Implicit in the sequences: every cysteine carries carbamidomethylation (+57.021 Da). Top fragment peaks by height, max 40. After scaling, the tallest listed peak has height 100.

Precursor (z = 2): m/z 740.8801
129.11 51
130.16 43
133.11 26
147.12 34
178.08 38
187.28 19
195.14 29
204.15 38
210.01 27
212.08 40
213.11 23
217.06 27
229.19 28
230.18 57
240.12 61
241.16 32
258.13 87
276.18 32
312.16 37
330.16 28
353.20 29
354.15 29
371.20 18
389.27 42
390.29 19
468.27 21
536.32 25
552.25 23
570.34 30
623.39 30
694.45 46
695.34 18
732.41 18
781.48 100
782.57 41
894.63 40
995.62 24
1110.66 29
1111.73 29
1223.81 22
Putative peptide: QELDTLSASFLEK, almost certain
Modified residues: none
Monoisotopic mass: 1479.7457 Da
Intensity explained: 62%
Bond coverage: 11 of 12
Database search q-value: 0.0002
Precursor neutral mass: 1479.746 Da
Fragment matches:
129.11 51 y1-H2O
130.16 43 unknown
133.11 26 unknown
147.12 34 y1
178.08 38 unknown
187.28 19 unknown
195.14 29 unknown
204.15 38 unknown
210.01 27 unknown
212.08 40 unknown
213.11 23 unknown
217.06 27 unknown
229.19 28 unknown
230.18 57 a2
240.12 61 b2-H2O
241.16 32 unknown
258.13 87 b2
276.18 32 y2
312.16 37 unknown
330.16 28 unknown
353.20 29 b3-H2O
354.15 29 b3-NH3
371.20 18 b3
389.27 42 y3
390.29 19 unknown
468.27 21 b4-H2O
536.32 25 y4
552.25 23 unknown
570.34 30 b5-NH3
623.39 30 y5
694.45 46 y6
695.34 18 y6 iso1
732.41 18 unknown
781.48 100 y7
782.57 41 y7 iso1
894.63 40 y8
995.62 24 y9
1110.66 29 y10
1111.73 29 unknown
1223.81 22 y11

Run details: The digesting enzyme was trypsin. Peptide fragmentation: HCD. Fragment tolerance: 0.5 m/z.